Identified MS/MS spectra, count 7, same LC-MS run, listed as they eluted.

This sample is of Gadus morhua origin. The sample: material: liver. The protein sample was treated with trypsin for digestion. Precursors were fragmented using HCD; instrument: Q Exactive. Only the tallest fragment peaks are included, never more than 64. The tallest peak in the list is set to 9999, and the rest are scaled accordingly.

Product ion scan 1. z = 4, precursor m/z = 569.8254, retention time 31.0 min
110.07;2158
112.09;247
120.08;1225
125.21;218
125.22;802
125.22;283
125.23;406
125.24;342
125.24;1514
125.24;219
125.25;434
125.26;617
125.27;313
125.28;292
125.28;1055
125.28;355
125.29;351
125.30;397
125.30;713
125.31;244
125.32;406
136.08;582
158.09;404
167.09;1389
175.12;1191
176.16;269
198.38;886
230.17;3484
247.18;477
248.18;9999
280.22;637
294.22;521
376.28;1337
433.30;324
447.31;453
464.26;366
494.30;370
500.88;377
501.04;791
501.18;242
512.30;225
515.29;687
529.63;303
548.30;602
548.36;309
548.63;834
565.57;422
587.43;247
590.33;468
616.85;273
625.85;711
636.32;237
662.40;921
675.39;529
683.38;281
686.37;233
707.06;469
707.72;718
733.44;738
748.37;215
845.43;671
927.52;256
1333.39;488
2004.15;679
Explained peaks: 110.07 -> imm(H), 120.08 -> imm(F), 230.17 -> tag ion, 294.22 -> b1++, 376.28 -> y1, 447.31 -> y2, 464.26 -> y7++, 515.29 -> b9+++, 548.36 -> y3, 565.57 -> precursor-NH3++++, 587.43 -> b1, 590.33 -> b6++, 616.85 -> b7-H2O++, 625.85 -> b7++, 662.40 -> y5, 675.39 -> b8++, 733.44 -> y6, 845.43 -> y14++, 927.52 -> y7
Best candidate: (+229.16)-K(+229.16)PFTC(+57.02)SAVH(+57.02)AGGTAK(+229.16) [fairly high]

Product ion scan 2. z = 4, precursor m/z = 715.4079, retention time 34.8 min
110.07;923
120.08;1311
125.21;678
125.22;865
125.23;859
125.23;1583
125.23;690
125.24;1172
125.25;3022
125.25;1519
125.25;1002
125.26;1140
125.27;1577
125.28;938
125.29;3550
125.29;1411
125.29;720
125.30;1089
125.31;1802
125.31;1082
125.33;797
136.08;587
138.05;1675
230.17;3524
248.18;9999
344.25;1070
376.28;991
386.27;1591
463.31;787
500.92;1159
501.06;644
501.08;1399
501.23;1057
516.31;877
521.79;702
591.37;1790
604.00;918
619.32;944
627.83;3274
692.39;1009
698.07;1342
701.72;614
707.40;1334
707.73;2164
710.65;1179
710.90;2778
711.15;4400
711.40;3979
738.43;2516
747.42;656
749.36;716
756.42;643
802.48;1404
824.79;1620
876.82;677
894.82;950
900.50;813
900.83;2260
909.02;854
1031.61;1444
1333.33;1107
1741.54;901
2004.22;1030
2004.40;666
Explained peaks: 120.08 -> imm(F), 230.17 -> tag ion, 376.28 -> y1, 386.27 -> b1, 463.31 -> y2, 516.31 -> y8++, 521.79 -> b7++, 591.37 -> y4, 619.32 -> b9-NH3++, 627.83 -> b9++, 701.72 -> y15+++, 707.40 -> b15+++, 707.73 -> b15+++ isotope, 710.65 -> precursor-H2O++++, 710.90 -> precursor-NH3++++, 711.15 -> precursor-NH3++++ isotope, 711.40 -> precursor-NH3++++ 2nd isotope, 738.43 -> y5, 756.42 -> b16+++, 802.48 -> y11++, 824.79 -> y19+++, 1031.61 -> y8
Best candidate: (+229.16)-RPSGQMRPDQSK(+229.16)PPVFGASK(+229.16) isolated at M+1 [fairly high]

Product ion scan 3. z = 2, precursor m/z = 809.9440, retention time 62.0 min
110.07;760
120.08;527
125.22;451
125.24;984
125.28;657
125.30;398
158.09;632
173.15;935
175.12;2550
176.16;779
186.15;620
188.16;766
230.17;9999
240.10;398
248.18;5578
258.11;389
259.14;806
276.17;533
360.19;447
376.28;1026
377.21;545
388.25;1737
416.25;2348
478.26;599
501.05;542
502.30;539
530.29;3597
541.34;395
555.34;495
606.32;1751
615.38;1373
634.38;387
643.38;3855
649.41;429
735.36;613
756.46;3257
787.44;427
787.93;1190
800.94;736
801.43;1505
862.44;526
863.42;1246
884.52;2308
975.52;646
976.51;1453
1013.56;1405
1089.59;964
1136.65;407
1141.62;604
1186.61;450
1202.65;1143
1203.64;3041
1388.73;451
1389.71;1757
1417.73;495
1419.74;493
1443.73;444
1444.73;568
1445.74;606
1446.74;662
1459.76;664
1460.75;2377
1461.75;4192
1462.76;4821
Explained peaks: 158.09 -> y1-NH3, 175.12 -> y1, 230.17 -> tag ion, 258.11 -> internal QQ(+0.98), 259.14 -> y2-NH3, 276.17 -> y2, 360.19 -> y3-NH3, 377.21 -> y3, 388.25 -> a1, 416.25 -> b1, 478.26 -> y4, 502.30 -> a2, 530.29 -> b2, 606.32 -> y5, 615.38 -> a3, 643.38 -> b3, 735.36 -> y6, 756.46 -> b4, 800.94 -> precursor-H2O++, 801.43 -> precursor-NH3++, 863.42 -> y7, 884.52 -> b5, 976.51 -> y8, 1013.56 -> b6, 1089.59 -> y9, 1141.62 -> b7, 1186.61 -> y10-NH3, 1203.64 -> y10
Best candidate: (+229.16)-WNLLQQ(+0.98)QTTTR [high]

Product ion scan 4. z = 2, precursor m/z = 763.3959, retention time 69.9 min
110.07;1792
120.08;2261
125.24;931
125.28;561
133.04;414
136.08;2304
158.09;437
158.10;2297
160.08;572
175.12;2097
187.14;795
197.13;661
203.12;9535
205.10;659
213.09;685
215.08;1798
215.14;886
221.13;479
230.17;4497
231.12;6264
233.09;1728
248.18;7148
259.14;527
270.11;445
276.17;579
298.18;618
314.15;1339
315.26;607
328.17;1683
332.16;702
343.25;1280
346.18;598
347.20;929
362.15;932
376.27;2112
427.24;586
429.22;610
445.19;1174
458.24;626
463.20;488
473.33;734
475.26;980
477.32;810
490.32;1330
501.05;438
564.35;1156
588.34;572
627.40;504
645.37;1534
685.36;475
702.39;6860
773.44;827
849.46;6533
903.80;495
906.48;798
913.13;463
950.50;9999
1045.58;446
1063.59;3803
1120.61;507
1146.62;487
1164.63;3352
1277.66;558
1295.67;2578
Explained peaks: 120.08 -> imm(F), 158.09 -> y1-NH3, 175.12 -> y1, 187.14 -> internal TL-CO, 197.13 -> internal TL-H2O, 203.12 -> a2, 205.10 -> internal MT-CO, 215.08 -> internal MT-H2O, 215.14 -> internal TL, 231.12 -> b2, 233.09 -> internal MT, 259.14 -> y2-NH3, 276.17 -> y2, 314.15 -> internal VMT-H2O, 328.17 -> internal MTL-H2O, 332.16 -> internal VMT, 346.18 -> internal MTL, 347.20 -> y3, 362.15 -> b3, 445.19 -> b4-H2O, 458.24 -> y4-NH3, 463.20 -> b4, 475.26 -> y4, 588.34 -> y5, 645.37 -> y6, 685.36 -> y7-NH3, 702.39 -> y7, 849.46 -> y8, 950.50 -> y9, 1045.58 -> y10-H2O, 1063.59 -> y10, 1146.62 -> y11-H2O, 1164.63 -> y11, 1277.66 -> y12-H2O, 1295.67 -> y12
Best candidate: MVMTLTFGGIQATR [high]

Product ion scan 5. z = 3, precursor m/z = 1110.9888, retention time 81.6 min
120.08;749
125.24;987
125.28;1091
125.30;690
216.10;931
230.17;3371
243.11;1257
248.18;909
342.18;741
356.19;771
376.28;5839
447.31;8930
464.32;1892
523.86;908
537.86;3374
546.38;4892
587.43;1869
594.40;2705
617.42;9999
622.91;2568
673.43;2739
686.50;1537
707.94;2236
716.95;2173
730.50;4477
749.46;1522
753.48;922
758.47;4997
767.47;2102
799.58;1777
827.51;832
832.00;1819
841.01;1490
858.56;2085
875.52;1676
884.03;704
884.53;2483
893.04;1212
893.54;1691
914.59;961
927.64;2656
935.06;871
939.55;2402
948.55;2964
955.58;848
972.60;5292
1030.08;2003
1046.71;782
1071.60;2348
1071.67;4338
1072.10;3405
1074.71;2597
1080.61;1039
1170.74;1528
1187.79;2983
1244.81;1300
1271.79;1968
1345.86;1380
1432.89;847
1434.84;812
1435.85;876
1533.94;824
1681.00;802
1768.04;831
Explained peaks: 120.08 -> imm(F), 216.10 -> internal SQ, 230.17 -> tag ion, 243.11 -> internal NQ, 342.18 -> internal VNQ, 356.19 -> internal NQI, 376.28 -> y1, 447.31 -> y2, 464.32 -> b4++, 537.86 -> b5++, 546.38 -> y3, 587.43 -> b1, 594.40 -> b6++, 617.42 -> y4, 622.91 -> b7++, 673.43 -> b8++, 686.50 -> b2, 707.94 -> b9-H2O++, 716.95 -> b9++, 730.50 -> y5, 758.47 -> b10-H2O++, 767.47 -> b10++, 799.58 -> b3, 832.00 -> b11-H2O++, 841.01 -> b11++, 858.56 -> y6, 875.52 -> b12-H2O++, 884.53 -> b12++, 927.64 -> b4, 939.55 -> b13-H2O++, 948.55 -> b13++, 955.58 -> y7-NH3, 972.60 -> y7, 1030.08 -> b14++, 1046.71 -> a5, 1071.60 -> b15-H2O++, 1071.67 -> y8, 1072.10 -> b15-H2O++ isotope, 1074.71 -> b5, 1080.61 -> b15++, 1170.74 -> y9, 1187.79 -> b6, 1244.81 -> b7, 1271.79 -> y10, 1345.86 -> b8, 1432.89 -> b9, 1434.84 -> y11, 1435.85 -> y11 isotope, 1533.94 -> b10, 1681.00 -> b11, 1768.04 -> b12
Best candidate: (+229.16)-K(+229.16)VLQFLGTSTFSQYTVVNQIAVAK(+229.16) isolated at M+1 [high]

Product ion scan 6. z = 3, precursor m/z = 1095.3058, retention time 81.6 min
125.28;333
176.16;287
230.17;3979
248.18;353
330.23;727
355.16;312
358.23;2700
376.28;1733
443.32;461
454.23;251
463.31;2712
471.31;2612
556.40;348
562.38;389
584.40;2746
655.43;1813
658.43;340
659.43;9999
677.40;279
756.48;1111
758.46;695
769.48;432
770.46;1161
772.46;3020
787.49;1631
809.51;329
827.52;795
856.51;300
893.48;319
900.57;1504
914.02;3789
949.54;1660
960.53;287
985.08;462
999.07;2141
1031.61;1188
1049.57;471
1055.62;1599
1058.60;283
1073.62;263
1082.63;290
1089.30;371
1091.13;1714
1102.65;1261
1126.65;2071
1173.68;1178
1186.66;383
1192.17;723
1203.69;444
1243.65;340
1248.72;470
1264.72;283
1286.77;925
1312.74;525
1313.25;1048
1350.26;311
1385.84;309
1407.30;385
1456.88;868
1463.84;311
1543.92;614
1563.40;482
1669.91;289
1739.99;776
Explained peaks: 230.17 -> tag ion, 330.23 -> a1, 355.16 -> internal PADA, 358.23 -> b1, 376.28 -> y1, 443.32 -> a2, 454.23 -> internal PADAV, 463.31 -> y2, 471.31 -> b2, 556.40 -> a3, 562.38 -> y3, 584.40 -> b3, 655.43 -> b4, 659.43 -> y4, 756.48 -> b5, 769.48 -> y5-H2O, 770.46 -> y5-NH3, 772.46 -> b11++, 787.49 -> y5, 809.51 -> b6-H2O, 827.52 -> b6, 856.51 -> b13++, 900.57 -> y6, 914.02 -> b14++, 949.54 -> b15++, 999.07 -> b16++, 1031.61 -> y7, 1055.62 -> b17++, 1058.60 -> b9, 1082.63 -> b18-NH3++, 1089.30 -> precursor-NH3+++, 1091.13 -> b18++, 1102.65 -> y8, 1126.65 -> b19++, 1173.68 -> y9, 1186.66 -> b10, 1192.17 -> b20++, 1248.72 -> b21++, 1286.77 -> y10, 1312.74 -> b22++, 1313.25 -> b22++ isotope, 1350.26 -> y23++, 1385.84 -> y11, 1456.88 -> y12, 1543.92 -> b11, 1739.99 -> y15
Best candidate: (+229.16)-QLLATASGSQK(+229.16)PADAVLAAMLQPVSK(+229.16) isolated at M+1 [high]

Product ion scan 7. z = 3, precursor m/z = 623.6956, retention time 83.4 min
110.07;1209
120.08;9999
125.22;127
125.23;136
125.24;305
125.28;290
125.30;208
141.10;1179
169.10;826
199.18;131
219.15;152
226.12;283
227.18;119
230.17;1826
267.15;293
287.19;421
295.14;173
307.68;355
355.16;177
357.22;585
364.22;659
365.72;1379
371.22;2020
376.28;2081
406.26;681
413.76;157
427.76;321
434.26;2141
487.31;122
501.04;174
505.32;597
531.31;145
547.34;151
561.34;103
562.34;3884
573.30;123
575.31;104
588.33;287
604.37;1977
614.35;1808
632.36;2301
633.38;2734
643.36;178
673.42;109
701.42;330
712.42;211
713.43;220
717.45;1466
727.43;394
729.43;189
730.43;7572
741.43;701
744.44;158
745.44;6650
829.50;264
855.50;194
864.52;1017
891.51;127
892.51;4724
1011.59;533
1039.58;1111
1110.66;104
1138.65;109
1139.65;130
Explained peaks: 120.08 -> imm(F), 141.10 -> internal PA-CO, 169.10 -> internal PA, 226.12 -> internal PAG, 230.17 -> tag ion, 267.15 -> internal FF-CO, 287.19 -> b1, 295.14 -> internal FF, 355.16 -> internal PAGE, 365.72 -> y5++, 376.28 -> y1, 406.26 -> a2, 434.26 -> b2, 487.31 -> y2-H2O, 505.32 -> y2, 531.31 -> b3, 562.34 -> y3, 604.37 -> a4, 614.35 -> b4-H2O, 632.36 -> b4, 633.38 -> y4, 712.42 -> y5-H2O, 713.43 -> y5-H2O isotope, 717.45 -> a5, 727.43 -> b5-H2O, 730.43 -> y5, 745.44 -> b5, 829.50 -> y6, 864.52 -> a6, 892.51 -> b6, 1011.59 -> a7, 1039.58 -> b7, 1110.66 -> a8, 1138.65 -> b8, 1139.65 -> b8 isotope
Best candidate: (+229.16)-GFPTLFFVPAGEK(+229.16) isolated at M+1 [high]